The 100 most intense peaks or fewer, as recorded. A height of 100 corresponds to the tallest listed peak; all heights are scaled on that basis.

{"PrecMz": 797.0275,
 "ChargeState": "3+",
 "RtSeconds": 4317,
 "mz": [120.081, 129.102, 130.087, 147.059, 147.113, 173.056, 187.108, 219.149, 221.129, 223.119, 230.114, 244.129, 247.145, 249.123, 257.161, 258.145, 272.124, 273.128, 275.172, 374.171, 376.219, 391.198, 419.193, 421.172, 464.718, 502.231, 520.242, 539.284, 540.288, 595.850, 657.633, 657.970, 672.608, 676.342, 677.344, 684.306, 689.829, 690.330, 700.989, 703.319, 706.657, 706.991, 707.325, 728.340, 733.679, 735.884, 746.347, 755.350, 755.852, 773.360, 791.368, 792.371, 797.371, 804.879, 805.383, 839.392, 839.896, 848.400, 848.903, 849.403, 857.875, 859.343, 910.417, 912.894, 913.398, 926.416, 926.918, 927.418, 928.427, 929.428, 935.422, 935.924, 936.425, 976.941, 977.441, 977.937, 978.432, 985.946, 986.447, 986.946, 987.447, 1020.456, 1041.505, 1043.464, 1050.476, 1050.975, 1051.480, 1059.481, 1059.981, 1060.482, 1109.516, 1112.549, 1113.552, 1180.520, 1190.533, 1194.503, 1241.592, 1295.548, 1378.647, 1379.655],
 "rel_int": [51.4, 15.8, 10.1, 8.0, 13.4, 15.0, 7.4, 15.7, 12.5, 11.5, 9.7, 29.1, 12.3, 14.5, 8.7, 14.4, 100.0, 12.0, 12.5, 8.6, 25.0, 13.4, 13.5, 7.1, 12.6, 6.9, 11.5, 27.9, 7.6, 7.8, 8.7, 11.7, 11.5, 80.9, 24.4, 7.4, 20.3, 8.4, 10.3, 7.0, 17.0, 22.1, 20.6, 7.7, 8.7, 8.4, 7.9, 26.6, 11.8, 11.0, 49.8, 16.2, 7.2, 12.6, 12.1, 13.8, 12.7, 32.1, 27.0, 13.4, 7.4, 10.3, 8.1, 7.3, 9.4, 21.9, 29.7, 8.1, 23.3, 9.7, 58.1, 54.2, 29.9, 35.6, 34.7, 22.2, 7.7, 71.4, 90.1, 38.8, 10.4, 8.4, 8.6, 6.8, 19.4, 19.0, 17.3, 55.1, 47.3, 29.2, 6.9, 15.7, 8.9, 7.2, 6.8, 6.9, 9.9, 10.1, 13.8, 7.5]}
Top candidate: GDVFTC[Propionamide]SVMHEALHN[Deamidated]HYTQK
Estimated confidence: very high
Modifications: propionamide on C6 and deamidation on N15
Calculated mass: 2388.0627 Da
Precursor error: -0.8 ppm
Share of listed intensity explained: 89%
Cleavages seen: 18 of 19
Residues the ladder does not order: G1-D2
Peaks accounted for:
147.11: y1
275.17: y2
376.22: y3
539.28: y4
676.34: y5
791.37: y6
928.43: y7
464.72: y7++
1041.51: y8
1112.55: y9
1241.59: y10
1378.65: y11
689.83: y11++
755.35: y12++
804.88: y13++
848.40: y14++
935.42: y15++
985.95: y16++
1059.48: y17++
706.66: y17+++
173.06: b2
272.12: b3
419.19: b4
520.24: b5
129.10: y1-H2O
130.09: y1-NH3
257.16: y2-H2O
258.15: y2-NH3
773.36: y6-H2O
910.42: y7-H2O
746.35: y12-H2O++
839.39: y14-H2O++
926.42: y15-H2O++
926.92: y15-NH3++
976.94: y16-H2O++
1050.48: y17-H2O++
502.23: b5-H2O
244.13: a3
391.20: a4
187.11: internal SV
219.15: internal VF-CO
221.13: internal FT-CO
230.11: internal TQ
247.15: internal VF
249.12: internal FT
120.08: immonium F
273.13: b3 13C
540.29: y4 13C
677.34: y5 13C
690.33: y11++ 13C
706.99: y17+++ 13C
707.33: y17+++ 13C2
755.85: y12++ 13C
792.37: y6 13C
805.38: y13++ 13C
839.90: y14-H2O++ 13C
848.90: y14++ 13C
849.40: y14++ 13C2
927.42: y15-NH3++ 13C
929.43: y7 13C
935.92: y15++ 13C
936.43: y15++ 13C2
977.44: y16-H2O++ 13C
977.94: y16-H2O++ 13C2
978.43: y16-H2O++ 13C3
986.45: y16++ 13C
986.95: y16++ 13C2
987.45: y16++ 13C3
1050.98: y17-H2O++ 13C
1051.48: y17-H2O++ 13C2
1059.98: y17++ 13C
1060.48: y17++ 13C2
1113.55: y9 13C
1379.66: y11 13C

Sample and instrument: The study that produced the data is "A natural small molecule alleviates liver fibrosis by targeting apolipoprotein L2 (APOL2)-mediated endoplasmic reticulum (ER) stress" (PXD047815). Taxonomy: Homo sapiens. The sample: strain: LX-2; material: cell lysate; treatment: TGF-β1. Digestion of the proteins employed trypsin. The instrument in this experiment was Q Exactive; ions were fragmented by HCD.